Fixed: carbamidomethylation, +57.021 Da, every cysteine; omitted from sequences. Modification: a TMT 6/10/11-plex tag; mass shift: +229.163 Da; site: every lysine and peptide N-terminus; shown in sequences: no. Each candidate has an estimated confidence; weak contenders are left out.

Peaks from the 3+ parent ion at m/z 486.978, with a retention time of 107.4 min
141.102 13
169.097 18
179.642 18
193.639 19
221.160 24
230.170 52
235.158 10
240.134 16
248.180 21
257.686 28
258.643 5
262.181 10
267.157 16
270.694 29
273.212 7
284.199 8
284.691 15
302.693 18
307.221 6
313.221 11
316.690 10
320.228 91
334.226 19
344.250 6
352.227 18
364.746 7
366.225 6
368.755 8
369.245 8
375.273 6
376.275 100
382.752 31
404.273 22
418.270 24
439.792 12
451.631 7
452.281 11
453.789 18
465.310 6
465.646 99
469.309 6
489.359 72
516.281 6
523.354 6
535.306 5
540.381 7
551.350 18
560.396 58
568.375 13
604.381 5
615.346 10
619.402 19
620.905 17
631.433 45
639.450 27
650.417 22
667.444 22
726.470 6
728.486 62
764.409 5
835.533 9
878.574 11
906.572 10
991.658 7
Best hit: RM[Oxidation]VVPAALK
ID confidence: 0.99
PTMs: oxidation on M2
Monoisotopic mass: 1457.9158 Da
Explained peaks:
ion	m/z
y1	376.28
p-CH4SO(3+)	465.65
y2	489.36
y5	728.49
y3	560.40
tag ion	230.17
y4	631.43
b4-CH4SO	667.44
b1(2+)	193.64
b2(2+)	267.16
int. PAA	240.13
b3-CH4SO	568.38
b3-NH3	615.35
b3(2+)	316.69
b7-CH4SO	906.57
b6-CH4SO	835.53
y5(2+)	364.75
b2-CH4SO	469.31
b2-NH3	516.28
b4(2+)	366.23
b2-NH3(2+)	258.64
a3	604.38

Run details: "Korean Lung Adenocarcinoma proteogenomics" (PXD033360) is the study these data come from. The sample was prepared from Homo sapiens. Sample conditions: material: lung tissue; clinical group: never-smoker lung adenocarcinoma without EGFR or ALK alteration; extract: tryptic peptides, high-pH reversed-phase fraction, global proteome; fraction: 16. Protease for the digest: trypsin. Instrument: Q Exactive, HCD.